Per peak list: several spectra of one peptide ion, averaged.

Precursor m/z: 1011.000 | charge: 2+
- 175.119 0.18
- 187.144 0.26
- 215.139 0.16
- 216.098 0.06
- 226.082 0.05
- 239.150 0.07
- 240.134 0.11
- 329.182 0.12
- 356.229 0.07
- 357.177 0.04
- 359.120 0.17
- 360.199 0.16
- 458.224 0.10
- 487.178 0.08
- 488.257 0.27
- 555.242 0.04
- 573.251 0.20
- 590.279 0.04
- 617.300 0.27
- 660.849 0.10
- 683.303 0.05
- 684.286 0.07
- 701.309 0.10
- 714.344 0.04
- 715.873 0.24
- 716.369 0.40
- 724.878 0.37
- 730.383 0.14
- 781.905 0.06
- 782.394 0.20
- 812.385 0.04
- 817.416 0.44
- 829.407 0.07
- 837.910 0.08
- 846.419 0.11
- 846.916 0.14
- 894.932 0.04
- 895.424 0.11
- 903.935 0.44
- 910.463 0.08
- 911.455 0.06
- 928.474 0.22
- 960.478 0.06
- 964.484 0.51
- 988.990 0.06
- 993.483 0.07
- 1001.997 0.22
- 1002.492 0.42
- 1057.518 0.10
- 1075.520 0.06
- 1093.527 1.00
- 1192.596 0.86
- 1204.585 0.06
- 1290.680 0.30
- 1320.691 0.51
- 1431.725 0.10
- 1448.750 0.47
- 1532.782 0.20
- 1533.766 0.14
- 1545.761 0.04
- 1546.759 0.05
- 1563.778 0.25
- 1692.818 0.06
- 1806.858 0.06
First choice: TLNEN[Deamidated]QKVEFSIEQGQR
Conf.: secure, 99%
Elemental formula: C85H137N25O32 | Monoisotopic mass: 2019.9861 Da | Species: Escherichia coli
Labelled peaks: 175.119 (y(1)); 187.144 (a(2)); 215.139 (b(2)); 329.182 (b(3)); 356.229 (internal QKV); 357.177 (internal LNE); 359.120 (internal NEN[Deamidated]); 360.199 (y(3)); 458.224 (b(4)); 487.178 (internal NEN[Deamidated]Q); 488.257 (y(4)); 555.242 (b(5)-H2O); 573.251 (b(5)); 617.300 (y(5)); 660.849 (y(11) 2+); 683.303 (b(6)-H2O); 684.286 (b(6)-NH3); 701.309 (b(6)); 715.873 (y(12)-H2O 2+); 716.369 (y(12)-NH3 2+); 724.878 (y(12) 2+); 730.383 (y(6)); 782.394 (y(13) 2+); 812.385 (b(7)-NH3); 817.416 (y(7)); 829.407 (b(7)); 837.910 (y(14)-H2O 2+); 846.916 (y(14) 2+); 894.932 (y(15)-H2O 2+); 895.424 (y(15)-NH3 2+); 903.935 (y(15) 2+); 910.463 (b(8)-H2O); 911.455 (b(8)-NH3); 928.474 (b(8)); 960.478 (y(16) 2+); 964.484 (y(8)); 1001.997 (precursor-H2O 2+); 1002.492 (precursor-NH3 2+); 1057.518 (b(9)); 1075.520 (y(9)-H2O); 1093.527 (y(9)); 1192.596 (y(10)); 1204.585 (b(10)); 1320.691 (y(11)); 1431.725 (y(12)-NH3); 1448.750 (y(12)); 1545.761 (y(13)-H2O); 1546.759 (y(13)-NH3); 1563.778 (y(13)); 1692.818 (y(14)); 1806.858 (y(15))

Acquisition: Sample: Escherichia coli. Note that fragmentation was by HCD.